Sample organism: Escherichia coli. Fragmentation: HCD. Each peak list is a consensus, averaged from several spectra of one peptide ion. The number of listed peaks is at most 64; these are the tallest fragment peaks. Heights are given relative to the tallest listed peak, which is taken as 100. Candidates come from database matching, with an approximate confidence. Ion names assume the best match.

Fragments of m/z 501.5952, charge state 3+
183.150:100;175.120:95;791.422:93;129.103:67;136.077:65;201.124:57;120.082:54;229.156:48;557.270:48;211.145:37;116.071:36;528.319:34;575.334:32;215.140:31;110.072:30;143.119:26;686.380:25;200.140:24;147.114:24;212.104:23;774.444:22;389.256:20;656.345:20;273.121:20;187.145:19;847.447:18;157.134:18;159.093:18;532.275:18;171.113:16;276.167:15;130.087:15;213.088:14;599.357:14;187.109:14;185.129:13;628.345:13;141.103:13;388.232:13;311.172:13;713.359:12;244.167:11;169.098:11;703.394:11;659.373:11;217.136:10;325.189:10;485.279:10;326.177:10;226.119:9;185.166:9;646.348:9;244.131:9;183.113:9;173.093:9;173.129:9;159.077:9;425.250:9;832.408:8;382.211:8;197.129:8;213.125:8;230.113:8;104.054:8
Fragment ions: {"imm W": 159.09, "y1": 175.12, "internal VGS-H2O": 226.12, "internal VGS": 244.13, "internal GSQ": 273.12, "y2": 276.17, "y3": 389.26, "b5": 557.27, "y4": 575.33, "a6": 628.35, "b6": 656.35, "y5": 703.39, "b7": 713.36, "y7": 847.45}
Proposed peptide: RIDDGVGSQWLTR
Confidence: near certain
Modified residues: none; Calculated monoisotopic mass: 1501.7637 Da; From protein: NADH oxidoreductase HCR (hcr, P75824)